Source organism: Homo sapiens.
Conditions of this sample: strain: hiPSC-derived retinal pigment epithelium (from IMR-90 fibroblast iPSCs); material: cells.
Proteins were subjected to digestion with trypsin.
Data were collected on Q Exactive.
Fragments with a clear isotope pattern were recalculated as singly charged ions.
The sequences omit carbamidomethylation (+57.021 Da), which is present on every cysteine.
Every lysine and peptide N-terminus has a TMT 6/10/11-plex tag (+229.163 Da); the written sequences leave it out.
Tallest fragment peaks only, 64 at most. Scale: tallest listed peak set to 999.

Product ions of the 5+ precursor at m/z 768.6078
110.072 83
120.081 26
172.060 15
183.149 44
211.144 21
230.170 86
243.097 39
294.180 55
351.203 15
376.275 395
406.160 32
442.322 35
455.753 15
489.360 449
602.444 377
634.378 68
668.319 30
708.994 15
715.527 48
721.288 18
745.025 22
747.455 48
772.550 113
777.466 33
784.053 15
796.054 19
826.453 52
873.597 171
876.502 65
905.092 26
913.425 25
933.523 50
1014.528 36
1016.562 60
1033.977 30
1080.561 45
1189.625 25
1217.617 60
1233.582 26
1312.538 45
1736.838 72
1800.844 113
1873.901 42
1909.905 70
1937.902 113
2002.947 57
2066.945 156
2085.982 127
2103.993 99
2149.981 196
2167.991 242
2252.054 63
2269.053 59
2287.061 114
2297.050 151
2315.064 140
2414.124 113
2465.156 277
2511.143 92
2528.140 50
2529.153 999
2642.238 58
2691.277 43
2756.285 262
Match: FVSAIEGM[Oxidation]HPNQEDHETFVDINPLTGIILK, probability 99%
Modified residues: oxidation on M8
Formula: C167[13C]8H274N40[15N]2O52S
Calculated monoisotopic mass: 3838.0017 Da
Mass error: +0.2 ppm
Cleavages seen: 21 of 29
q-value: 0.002
Protein's organism: Homo sapiens
Peak labels:
mz,ion
110.072,imm H
120.081,imm F
183.149,internal PL-CO
211.144,internal PL
230.170,whole tag
376.275,y1
489.360,y2
602.444,y3
634.378,b4
715.527,y4
721.288,internal PNQEDH
747.455,b5
772.550,y5
873.597,y6
876.502,b6
933.523,b7
1016.562,b8-CH4SO
1033.977,b16 2+
1080.561,b8
1189.625,a9
1217.617,b9
1736.838,b14-CH4SO
1800.844,b14
1873.901,b15-CH4SO
1909.905,a15
1937.902,b15
2002.947,b16-CH4SO
2066.945,b16
2103.993,b17-CH4SO
2149.981,b17-H2O
2167.991,b17
2287.061,a18
2297.050,b18-H2O
2315.064,b18
2414.124,b19
2465.156,b20-CH4SO
2511.143,b20-H2O
2529.153,b20
2642.238,b21
2756.285,b22